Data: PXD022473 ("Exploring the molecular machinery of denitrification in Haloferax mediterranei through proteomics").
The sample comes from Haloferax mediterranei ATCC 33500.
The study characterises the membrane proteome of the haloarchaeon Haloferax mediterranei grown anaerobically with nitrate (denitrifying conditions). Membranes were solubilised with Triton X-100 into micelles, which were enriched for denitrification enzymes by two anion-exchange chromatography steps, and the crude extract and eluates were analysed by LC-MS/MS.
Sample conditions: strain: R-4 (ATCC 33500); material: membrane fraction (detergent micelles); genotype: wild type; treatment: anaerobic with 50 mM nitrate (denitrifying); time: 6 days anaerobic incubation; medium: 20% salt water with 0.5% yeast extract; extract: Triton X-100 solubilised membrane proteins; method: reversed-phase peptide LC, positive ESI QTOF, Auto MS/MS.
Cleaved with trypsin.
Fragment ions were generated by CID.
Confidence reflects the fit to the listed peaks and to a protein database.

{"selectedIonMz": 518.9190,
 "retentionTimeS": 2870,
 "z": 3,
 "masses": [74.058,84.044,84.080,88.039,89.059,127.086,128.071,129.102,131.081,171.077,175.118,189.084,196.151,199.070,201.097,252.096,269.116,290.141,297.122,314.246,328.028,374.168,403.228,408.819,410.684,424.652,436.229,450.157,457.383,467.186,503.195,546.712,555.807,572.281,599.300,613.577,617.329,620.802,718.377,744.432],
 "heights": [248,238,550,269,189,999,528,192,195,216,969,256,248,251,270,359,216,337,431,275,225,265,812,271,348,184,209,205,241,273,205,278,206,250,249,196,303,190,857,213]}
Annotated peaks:
mz,ion
175.118,y1
718.377,y6
403.228,y3
297.122,b3-18
410.684,b7-17^2
290.141,y2
617.329,y5
88.039,imm. D
374.168,int NAST
599.300,y5-18
74.058,imm. T
84.044,imm. E-18
436.229,y7-18^2
620.802,y10^2
ID: ENASTYK(carb)TDVLDR (fair); or (carb)-ENASTYKTDVLDR (speculative)
Localization is not certain.
Measured neutral mass: 1553.735 Da